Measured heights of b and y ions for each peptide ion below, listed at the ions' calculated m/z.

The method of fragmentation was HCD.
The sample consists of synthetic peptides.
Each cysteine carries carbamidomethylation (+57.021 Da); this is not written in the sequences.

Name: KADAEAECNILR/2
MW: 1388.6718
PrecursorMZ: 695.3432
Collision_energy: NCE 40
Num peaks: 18
175.119 100 y1+
200.139 23 b2+
288.203 25 y2+
315.166 21 b3+
386.203 9 b4+
401.287 19 y3+
515.246 6 b5+
515.330 17 y4+
586.283 4 b6+
675.361 60 y5+
715.326 4 b7+
804.403 34 y6+
875.440 96 y7+
989.399 4 b9+
1004.483 47 y8+
1075.520 81 y9+
1190.547 70 y10+
1261.584 66 y11+

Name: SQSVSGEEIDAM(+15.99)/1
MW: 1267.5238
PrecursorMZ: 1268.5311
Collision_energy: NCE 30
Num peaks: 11
166.053 79 y1+
216.098 100 b2+
237.090 95 y2+
303.130 70 b3+
352.117 86 y3+
465.201 72 y4+
594.244 37 y5+
675.294 46 b7+
804.337 92 b8+
867.340 38 y8+
917.421 44 b9+

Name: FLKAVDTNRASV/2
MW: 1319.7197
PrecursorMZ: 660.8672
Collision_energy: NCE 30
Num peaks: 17
205.118 2 y2+
261.160 15 b2+
389.255 9 b3+
460.292 30 b4+
523.293 3 b9++
530.791 100 y10++
546.299 3 y5+
558.812 8 b10++
559.360 7 b5+
587.333 14 y11++
602.328 7 b11++
647.347 22 y6+
674.387 9 b6+
762.374 40 y7+
861.442 54 y8+
932.480 87 y9+
1060.575 30 y10+

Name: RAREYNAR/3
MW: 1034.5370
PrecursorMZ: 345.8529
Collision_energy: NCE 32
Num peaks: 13
175.119 82 y1+
192.627 30 b3++
228.146 39 b2+
246.156 62 y2+
257.148 35 b4++
338.680 32 b5++
360.199 81 y3+
395.701 46 b6++
404.707 21 y6++
431.220 20 b7++
440.225 100 y7++
523.262 41 y4+
652.305 20 y5+

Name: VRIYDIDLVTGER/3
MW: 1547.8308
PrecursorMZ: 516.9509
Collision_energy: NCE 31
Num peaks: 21
175.119 13 y1+
231.619 3 y4++
256.177 3 b2+
281.153 2 y5++
304.162 2 y2+
324.179 3 b5++
361.183 26 y3+
369.261 2 b3+
438.235 5 b7++
462.231 100 y4+
494.777 1 b8++
532.324 5 b4+
561.299 47 y5+
594.835 5 b10++
647.351 38 b5+
674.383 13 y6+
760.435 8 b6+
789.410 9 y7+
875.462 60 b7+
988.546 23 b8+
1087.615 2 b9+